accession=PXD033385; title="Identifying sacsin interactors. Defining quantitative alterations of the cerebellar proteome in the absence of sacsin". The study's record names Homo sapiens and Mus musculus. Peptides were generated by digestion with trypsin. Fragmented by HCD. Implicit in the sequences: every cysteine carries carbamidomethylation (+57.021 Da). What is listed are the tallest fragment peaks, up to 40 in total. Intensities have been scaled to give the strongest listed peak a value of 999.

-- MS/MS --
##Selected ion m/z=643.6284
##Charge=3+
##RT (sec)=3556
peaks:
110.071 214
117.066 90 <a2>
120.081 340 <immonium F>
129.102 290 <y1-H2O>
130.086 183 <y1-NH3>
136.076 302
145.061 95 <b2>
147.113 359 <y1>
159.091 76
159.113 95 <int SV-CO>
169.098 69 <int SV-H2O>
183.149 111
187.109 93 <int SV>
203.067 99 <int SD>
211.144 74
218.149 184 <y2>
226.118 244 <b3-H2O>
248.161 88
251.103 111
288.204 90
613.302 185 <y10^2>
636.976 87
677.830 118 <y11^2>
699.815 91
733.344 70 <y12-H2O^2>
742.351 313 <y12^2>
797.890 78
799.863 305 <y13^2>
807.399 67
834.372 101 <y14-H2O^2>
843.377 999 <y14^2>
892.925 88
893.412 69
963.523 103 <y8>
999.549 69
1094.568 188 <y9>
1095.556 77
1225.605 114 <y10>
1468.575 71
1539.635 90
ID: GSVSDEEMMELREAFAK
Match probability: 0.99
Modifications: none
Formula: C80H129N21O30S2
Theoretical neutral mass: 1927.8656 Da
Error: -1.1 ppm
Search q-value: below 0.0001
Precursor neutral mass: 1927.863 Da
Residues the ladder does not order: G1-S2, E10-F15